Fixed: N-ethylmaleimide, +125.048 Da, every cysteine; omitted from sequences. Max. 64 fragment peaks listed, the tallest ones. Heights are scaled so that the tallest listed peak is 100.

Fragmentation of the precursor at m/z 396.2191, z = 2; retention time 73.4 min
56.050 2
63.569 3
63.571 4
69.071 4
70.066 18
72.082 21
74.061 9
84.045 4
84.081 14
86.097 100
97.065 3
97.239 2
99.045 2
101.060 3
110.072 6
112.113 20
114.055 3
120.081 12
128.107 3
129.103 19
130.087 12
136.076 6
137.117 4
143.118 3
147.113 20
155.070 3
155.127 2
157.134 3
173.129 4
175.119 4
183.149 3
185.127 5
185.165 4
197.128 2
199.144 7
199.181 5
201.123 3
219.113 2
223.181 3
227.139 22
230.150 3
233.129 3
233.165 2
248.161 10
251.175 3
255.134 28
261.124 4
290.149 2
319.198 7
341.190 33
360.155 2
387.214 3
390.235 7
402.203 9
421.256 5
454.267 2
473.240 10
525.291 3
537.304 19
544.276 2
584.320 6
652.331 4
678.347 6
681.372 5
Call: [Delta:H(2)C(2)]-IDFAATK [85%]
Calculated monoisotopic mass: 790.4225 Da
Precursor error: +1.4 ppm
Explained intensity: 61%
Bonds covered: 6 of 6
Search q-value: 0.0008
Observed mass: 790.424 Da
Order taken from the database: none
Fragment ions:
ion	m/z
immonium T	74.061
immonium K-NH3	84.081
immonium L/I	86.097
a(1)	112.113
immonium F	120.081
y(1)-H2O	129.103
y(1)-NH3	130.087
y(1)	147.113
int. FA	219.113
a(2)	227.139
y(2)-H2O	230.150
y(2)	248.161
b(2)	255.134
int. FAA	290.149
y(3)	319.198
p-H2O^2	387.214
y(4)	390.235
b(3)	402.203
b(4)	473.240
y(5)	537.304
b(5)	544.276
y(6)	652.331

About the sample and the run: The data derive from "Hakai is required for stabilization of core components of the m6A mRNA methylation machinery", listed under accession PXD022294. Sample: Drosophila melanogaster. Sample conditions: strain: S2R+; material: cells; silac mix: Hakai knockdown (heavy) vs lacZ control knockdown (light), forward. The protease here was trypsin. The instrument in this experiment was Q Exactive Plus; ions were fragmented by HCD.